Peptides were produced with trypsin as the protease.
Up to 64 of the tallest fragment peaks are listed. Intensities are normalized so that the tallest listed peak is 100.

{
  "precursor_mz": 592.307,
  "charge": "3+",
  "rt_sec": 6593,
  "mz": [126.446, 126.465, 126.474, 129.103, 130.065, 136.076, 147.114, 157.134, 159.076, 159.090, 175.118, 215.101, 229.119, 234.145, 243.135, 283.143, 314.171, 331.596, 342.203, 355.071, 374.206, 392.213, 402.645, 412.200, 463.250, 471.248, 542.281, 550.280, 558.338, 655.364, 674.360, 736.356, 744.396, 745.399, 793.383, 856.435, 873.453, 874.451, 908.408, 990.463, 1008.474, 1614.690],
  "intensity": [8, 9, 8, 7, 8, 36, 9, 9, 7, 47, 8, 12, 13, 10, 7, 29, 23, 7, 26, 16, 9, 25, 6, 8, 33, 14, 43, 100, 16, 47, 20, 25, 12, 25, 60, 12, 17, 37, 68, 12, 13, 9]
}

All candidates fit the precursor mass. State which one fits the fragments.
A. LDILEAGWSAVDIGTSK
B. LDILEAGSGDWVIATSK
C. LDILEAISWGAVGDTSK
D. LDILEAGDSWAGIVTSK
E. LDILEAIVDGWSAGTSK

(E)

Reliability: good, 90%
Interpreted peaks: y_1 = 147.114, y_2 = 234.145, y_4 = 392.213, y_5 = 463.250, y_6 = 550.280, y_7 = 736.356, y_8 = 793.383, y_9 = 908.408, b_2 = 229.119, b_3 = 342.203, b_6 = 655.364, y_1-H2O = 129.103, y_4-H2O = 374.206, y_10-NH3 = 990.463, int(SA) = 159.076, int(VD) = 215.101, int(LE) = 243.135, int(LEA) = 314.171, immonium W = 159.090